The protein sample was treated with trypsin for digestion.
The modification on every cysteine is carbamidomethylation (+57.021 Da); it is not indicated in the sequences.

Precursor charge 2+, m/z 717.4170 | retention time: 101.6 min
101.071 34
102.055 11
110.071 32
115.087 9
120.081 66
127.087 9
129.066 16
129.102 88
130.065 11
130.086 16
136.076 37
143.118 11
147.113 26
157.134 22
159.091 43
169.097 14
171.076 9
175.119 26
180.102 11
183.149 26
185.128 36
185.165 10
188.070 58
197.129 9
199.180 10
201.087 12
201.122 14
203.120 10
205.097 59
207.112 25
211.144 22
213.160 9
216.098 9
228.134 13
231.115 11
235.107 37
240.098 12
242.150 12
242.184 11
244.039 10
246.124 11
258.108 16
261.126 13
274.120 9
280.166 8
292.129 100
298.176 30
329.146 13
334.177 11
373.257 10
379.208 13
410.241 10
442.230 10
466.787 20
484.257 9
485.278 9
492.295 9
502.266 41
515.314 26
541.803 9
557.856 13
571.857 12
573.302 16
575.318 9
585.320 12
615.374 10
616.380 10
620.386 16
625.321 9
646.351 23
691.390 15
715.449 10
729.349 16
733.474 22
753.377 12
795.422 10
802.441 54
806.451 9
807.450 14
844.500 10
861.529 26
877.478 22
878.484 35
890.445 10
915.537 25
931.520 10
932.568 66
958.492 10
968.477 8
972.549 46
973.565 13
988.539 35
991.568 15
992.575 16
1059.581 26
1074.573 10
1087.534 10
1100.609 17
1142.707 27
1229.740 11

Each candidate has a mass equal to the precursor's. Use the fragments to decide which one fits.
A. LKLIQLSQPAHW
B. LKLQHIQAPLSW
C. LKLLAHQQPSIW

Option B. Counting the matched b and y ions gives 4 for A, 15 for B and 8 for C.

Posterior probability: 98%
What each peak is: 205.10 [y1 +W], 292.13 [y2 +S], 502.27 [y4 +PL], 573.30 [y5 +A], 242.18 [b2 +LK], 620.39 [b5 +LQH], 733.47 [b6 +I], 861.53 [b7 +Q], 932.57 [b8 +A], 466.79 [b8 2+], 515.31 [b9 2+ +P], 1142.71 [b10 +L], 571.86 [b10 2+], 1229.74 [b11 +S], 615.37 [b11 2+], 274.12 [y2-H2O], 484.26 [y4-H2O], 844.50 [b7-NH3], 915.54 [b8-NH3], 280.17 [int(PLS-H2O)], 298.18 [int(PLS)], 379.21 [int(LQH)], 410.24 [int(IQAP)], 492.30 [int(LQHI)], 101.07 [Q immonium], 110.07 [H immonium], 159.09 [W immonium]